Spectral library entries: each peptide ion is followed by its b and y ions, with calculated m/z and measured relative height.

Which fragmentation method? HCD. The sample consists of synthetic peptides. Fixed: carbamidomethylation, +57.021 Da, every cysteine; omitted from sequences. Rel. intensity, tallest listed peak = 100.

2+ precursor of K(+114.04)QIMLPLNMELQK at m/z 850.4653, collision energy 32
147.113	7 [y1]
275.171	7 [y2]
371.204	20 [b2]
388.255	11 [y3]
484.288	30 [b3]
517.298	8 [y4]
615.328	15 [b4]
648.339	8 [y5]
728.412	26 [b5]
762.381	14 [y6]
972.518	100 [y8]
1085.602	30 [y9]
1216.643	41 [y10]
1312.675	7 [b10]
1329.727	42 [y11]

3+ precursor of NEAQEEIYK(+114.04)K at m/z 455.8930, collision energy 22
147.113	10 [y1]
244.093	31 [b2]
276.661	12 [y3^2]
315.130	11 [b3]
333.203	8 [y4^2]
389.251	19 [y2]
443.188	10 [b4]
462.245	5 [y6^2]
526.275	12 [y7^2]
552.314	100 [y3]
561.793	42 [y8^2]
572.231	23 [b5]
626.314	26 [y9^2]
665.398	39 [y4]
701.274	44 [b6]
794.441	13 [y5]
814.358	3 [b7]
923.483	17 [y6]

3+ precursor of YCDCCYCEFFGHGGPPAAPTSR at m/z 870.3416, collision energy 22
175.119	1 [y1]
324.101	46 [b2]
398.719	9 [y8^2]
439.128	13 [b3]
460.251	6 [y4]
524.270	3 [y11^2]
531.289	3 [y5]
552.781	17 [y12^2]
599.159	7 [b4]
602.326	2 [y6]
626.315	13 [y13^2]
699.378	5 [y7]
699.849	12 [y14^2]
759.190	5 [b5]
764.371	9 [y15^2]
796.431	11 [y8]
844.386	24 [y16^2]
850.275	7 [b12^2]
853.453	8 [y9]
878.786	4 [b13^2]
907.297	6 [b14^2]
910.474	11 [y10]
922.253	6 [b6]
925.918	26 [y17^2]
955.823	2 [b15^2]
1005.933	26 [y18^2]
1047.533	2 [y11]
1075.387	3 [b18^2]
1085.948	21 [y19^2]
1104.554	2 [y12]
1143.462	100 [y20^2]
1211.326	3 [b8]
1223.477	4 [y21^2]
1358.395	2 [b9]
1562.484	1 [b11]

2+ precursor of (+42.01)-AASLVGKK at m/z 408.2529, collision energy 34
147.113	42 [y1]
185.092	46 [b2]
272.124	47 [b3]
272.694	6 [y5^2]
275.208	62 [y2]
316.211	12 [y6^2]
332.229	67 [y3]
351.729	15 [y7^2]
385.208	10 [b4]
431.298	100 [y4]
544.382	53 [y5]
631.414	48 [y6]
702.451	37 [y7]

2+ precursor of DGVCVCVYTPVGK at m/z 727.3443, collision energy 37
147.113	3 [y1]
173.056	8 [b2]
204.134	39 [y2]
272.124	19 [b3]
303.203	9 [y3]
400.255	100 [y4]
432.155	9 [b4]
501.303	22 [y5]
531.223	2 [b5]
664.366	13 [y6]
763.435	7 [y7]
923.466	16 [y8]
1022.534	4 [y9]
1182.565	4 [y10]

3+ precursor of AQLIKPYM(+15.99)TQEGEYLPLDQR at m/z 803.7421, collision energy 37
175.119	13 [y1]
200.103	63 [b2]
303.178	52 [y2]
313.187	40 [b3]
314.674	12 [y5^2]
371.216	2 [y6^2]
418.204	12 [y3]
426.271	7 [b4]
531.289	11 [y4]
628.341	100 [y5]
660.337	1 [b11^2]
741.425	23 [y6]
814.482	2 [b7]
904.489	25 [y7]
961.518	4 [b8]
1033.531	5 [y8]
1090.553	25 [y9]
1190.624	2 [b10]
1219.595	11 [y10]
1347.654	2 [y11]
1448.702	2 [y12]
1505.730	1 [b13]

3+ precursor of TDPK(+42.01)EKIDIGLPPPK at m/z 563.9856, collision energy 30
147.113	6 [y1]
171.113	1 [y3^2]
217.082	34 [b2]
219.639	7 [y4^2]
244.166	11 [y2]
341.218	26 [y3]
438.271	85 [y4]
485.248	1 [b8^2]
551.355	4 [y5]
603.858	2 [y11^2]
608.377	17 [y6]
688.911	8 [y12^2]
721.461	8 [y7]
737.437	100 [y13^2]
794.951	3 [y14^2]
836.488	7 [y8]
949.572	4 [y9]
969.489	2 [b8]
1077.667	2 [y10]
1139.594	2 [b10]
1206.709	3 [y11]

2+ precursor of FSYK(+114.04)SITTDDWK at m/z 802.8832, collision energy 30
147.113	13 [y1]
235.108	10 [b2]
333.192	50 [y2]
398.171	2 [b3]
448.219	14 [y3]
563.246	10 [y4]
604.301	16 [y9^2]
640.309	16 [b4]
664.294	20 [y5]
685.833	29 [y10^2]
727.341	5 [b5]
729.349	8 [y11^2]
765.341	49 [y6]
840.425	6 [b6]
878.425	27 [y7]
941.473	3 [b7]
965.457	100 [y8]
1207.595	21 [y9]
1272.574	4 [b10]
1370.659	7 [y10]
1457.691	2 [y11]
1458.654	2 [b11]

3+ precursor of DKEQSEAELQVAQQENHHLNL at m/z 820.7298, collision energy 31
244.129	59 [b2]
246.145	22 [y2]
359.229	7 [y3]
373.172	61 [b3]
459.196	33 [b8^2]
496.288	36 [y4]
501.230	28 [b4]
502.749	7 [y8^2]
515.738	29 [b9^2]
566.778	5 [y9^2]
579.767	24 [b10^2]
588.262	12 [b5]
602.297	33 [y10^2]
629.302	11 [b11^2]
633.347	25 [y5]
651.831	16 [y11^2]
715.860	9 [y12^2]
717.305	21 [b6]
747.390	24 [y6]
788.342	27 [b7]
836.924	9 [y14^2]
872.442	14 [y15^2]
876.432	31 [y7]
917.385	100 [b8]
936.964	11 [y16^2]
980.480	28 [y17^2]
1004.491	35 [y8]
1030.469	51 [b9]
1044.509	19 [y18^2]
1109.030	18 [y19^2]
1132.549	32 [y9]
1158.527	48 [b10]
1203.587	75 [y10]
1257.596	6 [b11]
1302.655	22 [y11]
1430.714	7 [y12]

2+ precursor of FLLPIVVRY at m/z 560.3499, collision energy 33
261.160	45 [b2]
373.732	30 [y6^2]
430.274	5 [y7^2]
437.251	3 [y3]
536.319	16 [y4]
649.403	10 [y5]
746.456	100 [y6]
859.540	21 [y7]
972.624	2 [y8]

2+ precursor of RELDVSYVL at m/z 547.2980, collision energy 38
132.102	26 [y1]
231.170	18 [y2]
350.685	3 [b6^2]
399.235	4 [b3]
514.262	61 [b4]
613.330	17 [b5]
700.362	77 [b6]
863.426	100 [b7]
962.494	9 [b8]